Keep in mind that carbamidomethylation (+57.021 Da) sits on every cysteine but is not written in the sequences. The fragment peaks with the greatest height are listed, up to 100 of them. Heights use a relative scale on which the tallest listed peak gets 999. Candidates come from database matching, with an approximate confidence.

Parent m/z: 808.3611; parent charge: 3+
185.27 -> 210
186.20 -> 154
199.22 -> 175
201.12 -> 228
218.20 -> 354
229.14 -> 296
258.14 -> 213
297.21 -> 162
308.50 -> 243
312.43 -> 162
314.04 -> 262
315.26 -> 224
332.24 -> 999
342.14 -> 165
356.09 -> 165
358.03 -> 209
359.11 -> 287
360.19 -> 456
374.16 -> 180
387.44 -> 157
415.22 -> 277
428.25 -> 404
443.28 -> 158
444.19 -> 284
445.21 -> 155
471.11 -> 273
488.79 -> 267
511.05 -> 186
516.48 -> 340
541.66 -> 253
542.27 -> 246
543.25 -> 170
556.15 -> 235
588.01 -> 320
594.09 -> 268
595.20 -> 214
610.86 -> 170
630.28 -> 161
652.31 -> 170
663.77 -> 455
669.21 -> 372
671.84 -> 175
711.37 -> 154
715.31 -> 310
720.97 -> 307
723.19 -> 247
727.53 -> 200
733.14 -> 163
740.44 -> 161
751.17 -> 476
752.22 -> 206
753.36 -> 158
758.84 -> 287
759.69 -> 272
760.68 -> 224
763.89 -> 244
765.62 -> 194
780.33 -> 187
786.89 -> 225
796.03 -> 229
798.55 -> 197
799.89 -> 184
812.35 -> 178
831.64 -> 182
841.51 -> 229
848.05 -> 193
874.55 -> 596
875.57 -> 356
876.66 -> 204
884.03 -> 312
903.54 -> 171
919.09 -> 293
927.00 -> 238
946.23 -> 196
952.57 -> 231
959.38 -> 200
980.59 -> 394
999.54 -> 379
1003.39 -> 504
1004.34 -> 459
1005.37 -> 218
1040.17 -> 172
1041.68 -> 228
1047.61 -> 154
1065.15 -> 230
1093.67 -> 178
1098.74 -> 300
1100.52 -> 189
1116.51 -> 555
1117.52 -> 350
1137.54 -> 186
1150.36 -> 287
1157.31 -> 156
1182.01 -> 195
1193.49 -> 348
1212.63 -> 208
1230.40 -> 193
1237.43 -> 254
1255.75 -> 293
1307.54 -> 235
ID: VEEDDYPSEELLEDENAINAK as its M+1 isotope
Confidence: 75%
Not ruled out: VEEDDYPSEELLEDEN[Deamidated]AINAK (5%)
Either deamidation, or the instrument picked a heavier isotope.
Protein: Transport and Golgi organization protein 1 homolog (MIA3, Q5JRA6); Location: 720-740; Organism: Homo sapiens; Measured neutral mass: 2422.061 Da (M+1 peak)
Annotation, taking the likeliest candidate:
y2	218.20
y3	332.24
y5	516.48
y6	630.28
y8	874.55
y9	1003.39
y10	1116.51
b2	229.14
b6	751.17
b10	1193.49
b17-H2O(2+)	980.59
a2 or y2-NH3	201.12
b6+i	752.22
y8+i	875.57
y10+i	1117.52

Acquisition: The study's record names Homo sapiens and Human coronavirus OC43. Conditions of this sample: strain: HEK293; material: cells. The sample was digested using trypsin. The spectra come from Orbitrap Fusion Lumos, and fragmentation was by HCD. Fragment tolerance: 0.5 m/z.